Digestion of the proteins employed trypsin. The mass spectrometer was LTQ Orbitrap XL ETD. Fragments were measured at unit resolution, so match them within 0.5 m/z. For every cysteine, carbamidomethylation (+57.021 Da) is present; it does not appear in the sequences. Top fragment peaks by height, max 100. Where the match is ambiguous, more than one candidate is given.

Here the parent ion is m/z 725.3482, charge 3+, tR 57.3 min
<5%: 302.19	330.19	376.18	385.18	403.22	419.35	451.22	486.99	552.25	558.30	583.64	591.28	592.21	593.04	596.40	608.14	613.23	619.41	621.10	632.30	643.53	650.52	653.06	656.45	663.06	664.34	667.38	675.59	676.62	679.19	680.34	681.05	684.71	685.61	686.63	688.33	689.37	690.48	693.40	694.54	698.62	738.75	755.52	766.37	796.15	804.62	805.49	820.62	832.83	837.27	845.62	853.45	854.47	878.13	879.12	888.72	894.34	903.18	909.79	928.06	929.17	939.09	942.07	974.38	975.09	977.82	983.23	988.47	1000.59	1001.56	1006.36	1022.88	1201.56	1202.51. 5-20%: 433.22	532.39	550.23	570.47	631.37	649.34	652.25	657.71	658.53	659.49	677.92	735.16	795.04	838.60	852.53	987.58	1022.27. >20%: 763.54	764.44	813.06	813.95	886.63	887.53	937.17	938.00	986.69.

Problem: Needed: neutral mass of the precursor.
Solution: 2173.023 Da. Working: subtract the proton mass 1.00728 from the m/z, then multiply by 3.

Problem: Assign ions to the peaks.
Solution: 302.19 b3; 403.22 b4; 550.23 b5; 631.37 b6-H2O; 632.30 b6-H2O isotope; 649.34 b6; 650.52 b6 isotope; 652.25 y16-H2O³⁺; 677.92 y10²⁺; 763.54 y12²⁺; 813.06 y13²⁺; 886.63 y14²⁺; 937.17 y15²⁺; 986.69 y16²⁺; 1022.27 y17²⁺

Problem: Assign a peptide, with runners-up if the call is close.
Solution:
#1 MAVTFVGNNTCIQEMFRR, 0.99

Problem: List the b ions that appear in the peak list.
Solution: b3, b4, b5 and b6.

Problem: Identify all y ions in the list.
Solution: y10, y12, y13, y14, y15, y16 and y17.

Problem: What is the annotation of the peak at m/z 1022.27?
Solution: The ion at m/z 1022.27 is y17²⁺, corresponding to the last 17 residues (AVTFVGNNTCIQEMFRR), charge 2+.

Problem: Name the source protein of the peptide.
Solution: Tubulin beta chain (P08562), residues 363 to 380; number of other genes with the same peptide: 9.